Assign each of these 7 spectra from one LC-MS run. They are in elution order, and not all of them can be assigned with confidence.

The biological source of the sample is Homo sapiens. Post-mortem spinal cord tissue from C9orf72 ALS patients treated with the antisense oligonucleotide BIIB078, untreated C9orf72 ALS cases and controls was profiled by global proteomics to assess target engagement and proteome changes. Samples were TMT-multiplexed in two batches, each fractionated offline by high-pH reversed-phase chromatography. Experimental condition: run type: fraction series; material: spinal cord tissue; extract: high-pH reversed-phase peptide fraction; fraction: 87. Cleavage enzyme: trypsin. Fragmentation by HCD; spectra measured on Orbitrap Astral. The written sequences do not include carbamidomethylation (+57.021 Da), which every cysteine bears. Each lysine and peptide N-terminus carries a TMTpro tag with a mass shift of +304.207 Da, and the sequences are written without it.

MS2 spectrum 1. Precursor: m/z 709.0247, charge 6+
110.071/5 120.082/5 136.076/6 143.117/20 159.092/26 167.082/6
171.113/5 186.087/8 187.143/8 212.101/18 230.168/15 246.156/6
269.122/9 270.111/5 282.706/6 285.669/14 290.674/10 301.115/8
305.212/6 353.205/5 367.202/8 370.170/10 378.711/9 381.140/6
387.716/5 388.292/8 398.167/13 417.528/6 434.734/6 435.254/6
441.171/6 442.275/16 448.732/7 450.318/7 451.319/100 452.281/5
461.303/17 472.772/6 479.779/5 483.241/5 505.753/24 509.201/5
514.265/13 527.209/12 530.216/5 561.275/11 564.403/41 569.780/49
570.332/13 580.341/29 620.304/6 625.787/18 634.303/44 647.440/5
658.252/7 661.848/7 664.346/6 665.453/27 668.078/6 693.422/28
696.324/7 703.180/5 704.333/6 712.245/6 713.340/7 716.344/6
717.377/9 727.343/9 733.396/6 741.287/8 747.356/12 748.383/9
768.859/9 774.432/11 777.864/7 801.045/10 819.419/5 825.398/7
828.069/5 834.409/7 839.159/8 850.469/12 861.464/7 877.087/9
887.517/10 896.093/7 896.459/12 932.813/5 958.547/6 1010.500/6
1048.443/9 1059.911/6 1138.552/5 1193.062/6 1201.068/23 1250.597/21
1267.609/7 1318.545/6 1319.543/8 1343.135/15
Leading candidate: HQYYNQEWTLWDRFEVQGLQPNGEEMTLK at M+1
P(correct): 98%
Alternatives: nothing close
Mods: only the fixed ones; Theoretical neutral mass: 4247.1032 Da; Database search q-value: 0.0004; Source protein: Ubiquitin-like modifier-activating enzyme 1 (UBA1, P22314); Protein's organism: Homo sapiens
Ions assigned:
451.319 y1
569.780 b6^2
634.303 b7^2
564.403 y2
665.453 y3
159.092 imm(W)
505.753 b5^2
1201.068 b15^2
1250.597 b16^2
143.117 int GL-CO
212.101 int PN
625.787 b7-NH3^2
442.275 b1
1343.135 b18^2
285.669 b2^2
570.332 b2
398.167 int PNGE
527.209 int PNGEE
896.459 b4
561.275 b6-NH3^2
801.045 b15^3
269.122 int PNG
727.343 b8^2
768.859 b9-H2O^2
301.115 int NGE
367.202 b3^2
186.087 int QG
448.732 b4^2
658.252 int PNGEEM
777.864 b9^2
1267.609 b7
825.398 b10-H2O^2
661.848 y9^2
834.409 b10^2
733.396 b3
1010.500 b5
305.212 whole tag
282.706 y2^2
136.076 imm(Y)
110.071 imm(H)
120.082 imm(F)
1138.552 b6
171.113 int GL
647.440 y3-H2O

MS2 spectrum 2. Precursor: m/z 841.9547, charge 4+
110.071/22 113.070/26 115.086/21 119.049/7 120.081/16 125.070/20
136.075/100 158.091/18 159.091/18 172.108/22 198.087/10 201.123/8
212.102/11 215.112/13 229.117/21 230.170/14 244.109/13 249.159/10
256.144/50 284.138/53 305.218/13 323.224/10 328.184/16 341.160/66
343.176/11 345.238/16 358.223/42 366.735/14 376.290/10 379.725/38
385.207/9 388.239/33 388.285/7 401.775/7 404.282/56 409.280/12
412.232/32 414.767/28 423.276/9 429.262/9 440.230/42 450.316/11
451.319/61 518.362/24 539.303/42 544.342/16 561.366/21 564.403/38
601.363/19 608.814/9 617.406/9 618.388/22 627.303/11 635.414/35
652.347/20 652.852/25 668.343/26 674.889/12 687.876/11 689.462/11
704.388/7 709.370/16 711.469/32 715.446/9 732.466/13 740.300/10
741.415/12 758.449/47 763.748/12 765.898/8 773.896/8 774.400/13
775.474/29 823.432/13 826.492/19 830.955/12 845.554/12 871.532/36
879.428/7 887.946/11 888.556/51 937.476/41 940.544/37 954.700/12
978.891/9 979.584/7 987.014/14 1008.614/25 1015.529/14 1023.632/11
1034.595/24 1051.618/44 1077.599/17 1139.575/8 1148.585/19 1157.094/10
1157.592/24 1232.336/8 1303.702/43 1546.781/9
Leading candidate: VRGRLYPWGVVEVENPEHNDFLK at M+3
P(correct): 90%
Alternatives: nothing close
Mods: only the fixed ones; Theoretical neutral mass: 3360.8228 Da; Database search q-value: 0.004; Source protein: Septin-2 (SEPTIN2, Q15019); Protein's organism: Homo sapiens
Ions assigned:
136.075 imm(Y)
341.160 int PWG
451.319 y1
404.282 b1
1303.702 y8
539.303 y6^2
440.230 int PWGV
937.476 y13^2
564.403 y2
940.544 y5
711.469 y3
668.343 int PWGVVE
652.852 y8^2 M+1
1157.592 y17^2 M+1
110.071 imm(H)
652.347 y8^2
826.492 y4
1148.585 y17-NH3^2
159.091 imm(W)
1077.599 y6
328.184 int VVE
709.370 y9^2
120.081 imm(F)
987.014 y14^2
1015.529 y15^2
823.432 y11^2
774.400 y10^2 M+1
343.176 int WGV
887.946 y12^2
1157.094 y17^2
740.300 int PEHNDF
376.290 a1
617.406 b3
1546.781 y10
385.207 int GVVE
773.896 y10^2
879.428 y12-NH3^2

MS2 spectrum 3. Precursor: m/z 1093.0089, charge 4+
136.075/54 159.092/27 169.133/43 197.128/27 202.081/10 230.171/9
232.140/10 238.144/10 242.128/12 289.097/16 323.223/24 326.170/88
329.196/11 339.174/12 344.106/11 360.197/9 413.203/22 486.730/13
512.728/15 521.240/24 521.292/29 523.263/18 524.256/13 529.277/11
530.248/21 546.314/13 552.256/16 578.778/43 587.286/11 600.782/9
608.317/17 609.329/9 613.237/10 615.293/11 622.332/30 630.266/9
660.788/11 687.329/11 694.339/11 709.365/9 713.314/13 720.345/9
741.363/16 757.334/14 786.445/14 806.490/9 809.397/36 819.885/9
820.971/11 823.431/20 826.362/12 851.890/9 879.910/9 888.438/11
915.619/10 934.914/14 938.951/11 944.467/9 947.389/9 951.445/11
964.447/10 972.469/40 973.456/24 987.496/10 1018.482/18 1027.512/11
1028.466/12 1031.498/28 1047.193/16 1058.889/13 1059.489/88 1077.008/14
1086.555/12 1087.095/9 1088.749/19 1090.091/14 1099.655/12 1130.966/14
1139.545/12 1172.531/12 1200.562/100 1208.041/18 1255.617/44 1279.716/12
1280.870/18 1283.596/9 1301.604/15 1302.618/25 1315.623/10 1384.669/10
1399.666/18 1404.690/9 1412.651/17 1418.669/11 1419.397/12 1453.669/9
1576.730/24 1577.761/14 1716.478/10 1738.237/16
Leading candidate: TDSSNYSPVEMWNGGCQIVALNFQTP[+15.9949]GPEMDVYQGR at M+1
P(correct): 50%
Alternatives: TDSSNYSPVEMWNGGCQIVALNFQTPGPEM[+15.9949]DVYQGR at M+1 (prob. 15%); TDSSNYSPVEM[+15.9949]WNGGCQIVALNFQTPGPEMDVYQGR at M+1 (prob. 15%); other (prob. 20%)
Too few site-determining ions to place the modification firmly.
Source protein: 1-phosphatidylinositol 4,5-bisphosphate phosphodiesterase delta-1 (PLCD1, P51178); Protein's organism: Homo sapiens
Ions assigned, taking the likeliest candidate:
1059.489 b7
326.170 int PVE
136.075 imm(Y)
1255.617 b9
972.469 b6
809.397 b5
622.332 y5
521.292 b2
1031.498 a7
159.092 imm(W)
413.203 int SPVE
523.263 y4
608.317 b3
757.334 int PVEMWN
1418.669 y25-NH3^2
1384.669 b10
232.140 y2
360.197 y3
944.467 a6
720.345 y6-NH3

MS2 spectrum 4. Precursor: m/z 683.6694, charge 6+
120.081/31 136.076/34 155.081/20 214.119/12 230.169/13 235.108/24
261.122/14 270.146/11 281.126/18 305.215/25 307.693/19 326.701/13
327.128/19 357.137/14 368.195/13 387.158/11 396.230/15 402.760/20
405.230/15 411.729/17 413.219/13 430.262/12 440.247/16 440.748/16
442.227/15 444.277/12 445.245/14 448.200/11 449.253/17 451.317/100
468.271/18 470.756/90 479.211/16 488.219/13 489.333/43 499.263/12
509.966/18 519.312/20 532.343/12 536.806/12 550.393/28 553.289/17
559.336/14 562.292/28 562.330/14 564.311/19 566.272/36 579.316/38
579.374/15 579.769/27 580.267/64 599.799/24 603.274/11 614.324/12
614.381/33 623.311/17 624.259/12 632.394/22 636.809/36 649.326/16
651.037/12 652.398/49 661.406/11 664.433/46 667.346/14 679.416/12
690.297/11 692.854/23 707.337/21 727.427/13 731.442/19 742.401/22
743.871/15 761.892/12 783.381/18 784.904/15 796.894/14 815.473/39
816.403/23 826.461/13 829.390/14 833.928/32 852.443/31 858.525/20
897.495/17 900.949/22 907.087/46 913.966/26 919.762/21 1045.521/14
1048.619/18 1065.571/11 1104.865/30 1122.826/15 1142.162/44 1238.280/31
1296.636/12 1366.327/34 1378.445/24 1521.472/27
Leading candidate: LAYSSAM[+15.9949]LSSAESSLDFSQSSSLLN[+0.9840]GGSGPGGDYK at M+1
P(correct): 80%
Alternatives: other (prob. 20%)
Ions assigned:
451.317 y1
470.756 y6^2
652.398 b3
489.333 b2
136.076 imm(Y)
614.381 y2
120.081 imm(F)
562.292 y9-H2O^2
305.215 whole tag
599.799 y10^2
900.949 y16^2
307.693 y2^2
327.128 int PGGD
897.495 b6
413.219 y5-H2O^2
826.461 b5
761.892 y13-NH3^2
499.263 y7^2

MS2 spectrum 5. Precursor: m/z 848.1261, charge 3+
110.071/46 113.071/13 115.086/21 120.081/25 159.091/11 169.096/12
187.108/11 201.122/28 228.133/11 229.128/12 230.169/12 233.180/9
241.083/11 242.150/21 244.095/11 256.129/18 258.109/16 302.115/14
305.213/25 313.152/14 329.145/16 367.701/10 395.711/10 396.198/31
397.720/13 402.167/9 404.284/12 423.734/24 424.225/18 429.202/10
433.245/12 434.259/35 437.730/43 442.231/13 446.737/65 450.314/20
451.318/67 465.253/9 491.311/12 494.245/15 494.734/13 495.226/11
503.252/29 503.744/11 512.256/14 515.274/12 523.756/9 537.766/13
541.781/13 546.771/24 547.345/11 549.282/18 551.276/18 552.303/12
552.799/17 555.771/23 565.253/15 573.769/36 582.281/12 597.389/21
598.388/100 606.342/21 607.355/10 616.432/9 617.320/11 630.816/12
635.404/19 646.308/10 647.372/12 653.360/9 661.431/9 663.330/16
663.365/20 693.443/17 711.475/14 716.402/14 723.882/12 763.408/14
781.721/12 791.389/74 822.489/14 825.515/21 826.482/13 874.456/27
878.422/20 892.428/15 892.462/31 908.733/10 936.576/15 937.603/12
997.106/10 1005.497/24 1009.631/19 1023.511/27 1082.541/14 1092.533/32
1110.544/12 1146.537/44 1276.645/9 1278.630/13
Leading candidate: EDNQTN[+0.9840]RLQEALNLFK
P(correct): 90%
Alternatives: nothing close
Mods: deamidation on N6; Theoretical neutral mass: 2541.3684 Da; Source protein: Guanine nucleotide-binding protein G(s) subunit alpha isoforms short (GNAS, P63092); Protein's organism: Homo sapiens
Ions assigned:
598.388 y2
791.389 b4
451.318 y1
1146.537 b7-NH3
573.769 b7-NH3^2
434.259 b1
120.081 imm(F)
305.213 whole tag
825.515 y4
1009.631 y6
549.282 b2
329.145 int QEA
663.330 b3
892.428 b5
711.475 y3
442.231 int LQEA
582.281 b7^2
646.308 b3-NH3
1276.645 b8

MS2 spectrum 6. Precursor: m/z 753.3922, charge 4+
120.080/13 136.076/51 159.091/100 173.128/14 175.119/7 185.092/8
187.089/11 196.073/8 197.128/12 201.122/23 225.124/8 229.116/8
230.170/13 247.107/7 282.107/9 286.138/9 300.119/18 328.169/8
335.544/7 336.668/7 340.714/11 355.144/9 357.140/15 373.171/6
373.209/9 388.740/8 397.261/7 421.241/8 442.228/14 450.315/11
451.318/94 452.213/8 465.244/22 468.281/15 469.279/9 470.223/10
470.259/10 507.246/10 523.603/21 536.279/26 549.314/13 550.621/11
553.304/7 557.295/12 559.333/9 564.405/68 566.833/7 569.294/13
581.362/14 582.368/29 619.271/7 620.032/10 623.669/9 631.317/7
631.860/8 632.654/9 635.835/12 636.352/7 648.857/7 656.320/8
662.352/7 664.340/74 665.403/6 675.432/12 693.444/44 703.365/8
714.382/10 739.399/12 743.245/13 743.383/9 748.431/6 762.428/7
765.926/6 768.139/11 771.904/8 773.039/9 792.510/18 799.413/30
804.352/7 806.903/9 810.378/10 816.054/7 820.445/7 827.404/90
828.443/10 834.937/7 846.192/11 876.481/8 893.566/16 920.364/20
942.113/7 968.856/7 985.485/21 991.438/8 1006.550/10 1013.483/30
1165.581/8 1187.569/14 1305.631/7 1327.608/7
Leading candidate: CAQYWPSDGLVSYGDITVELK at M+1
P(correct): 99%
Alternatives: nothing close
Mods: only the fixed ones; Theoretical neutral mass: 3008.5451 Da; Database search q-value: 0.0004; Source protein: Receptor-type tyrosine-protein phosphatase alpha (PTPRA, P18433); Protein's organism: Homo sapiens
Ions assigned:
159.091 imm(W)
451.318 y1
827.404 b4
664.340 b3
564.405 y2
136.076 imm(Y)
693.444 y3
799.413 a4
1013.483 b5
536.279 b2
201.122 int TV
465.244 b1
985.485 a5
300.119 int PSD
792.510 y4
893.566 y5
357.140 int PSDG
173.128 int TV-CO
569.294 int PSDGLV
675.432 y3-H2O
470.223 int PSDGL
810.378 b4-NH3
282.107 int PSD-H2O
286.138 int DGL
229.116 int DI
185.092 int PS
636.352 a3
373.171 int SDGL

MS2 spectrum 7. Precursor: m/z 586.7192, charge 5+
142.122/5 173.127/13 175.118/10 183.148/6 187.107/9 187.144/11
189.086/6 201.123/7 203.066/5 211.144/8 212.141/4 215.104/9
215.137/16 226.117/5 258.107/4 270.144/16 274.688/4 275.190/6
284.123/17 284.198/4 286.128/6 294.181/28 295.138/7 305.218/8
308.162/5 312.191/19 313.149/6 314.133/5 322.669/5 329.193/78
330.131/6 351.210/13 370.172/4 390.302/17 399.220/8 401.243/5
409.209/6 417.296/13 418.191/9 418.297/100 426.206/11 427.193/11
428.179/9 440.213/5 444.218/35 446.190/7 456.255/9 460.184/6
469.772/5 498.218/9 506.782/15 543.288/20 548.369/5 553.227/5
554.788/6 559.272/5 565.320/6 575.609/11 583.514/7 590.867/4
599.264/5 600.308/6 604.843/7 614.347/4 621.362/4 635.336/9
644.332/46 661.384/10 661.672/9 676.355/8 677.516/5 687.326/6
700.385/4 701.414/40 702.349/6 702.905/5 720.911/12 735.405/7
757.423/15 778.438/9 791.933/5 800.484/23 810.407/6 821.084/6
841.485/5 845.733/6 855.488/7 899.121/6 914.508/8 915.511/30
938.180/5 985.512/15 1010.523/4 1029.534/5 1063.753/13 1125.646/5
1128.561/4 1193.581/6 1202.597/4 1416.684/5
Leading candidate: IPADVDPLTITSSLSSDGVLTVN[+0.9840]GPR
P(correct): 90%
Alternatives: nothing close
Mods: deamidation on N23; Theoretical neutral mass: 2928.5616 Da; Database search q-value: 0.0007; Source protein: Alpha-crystallin B chain (CRYAB, P02511); Protein's organism: Homo sapiens
Ions assigned:
418.297 b1
329.193 y3
644.332 y6
701.414 b4
444.218 y4
915.511 b6
294.181 int PLT-H2O
800.484 b5
543.288 y5
312.191 int PLT
284.123 int PAD
390.302 a1
215.137 int LT
757.423 y7
173.127 int SL-CO
187.144 int LT-CO
426.206 y4-H2O
427.193 y4-NH3
175.118 y1
215.104 int DV
498.218 int PADVD
187.107 int DV-CO
211.144 int PL
201.123 int SL
330.131 int DVD
183.148 int PL-CO
189.086 int TS
322.669 y6^2
203.066 int SD
1125.646 b8
1202.597 y12
1010.523 y10-H2O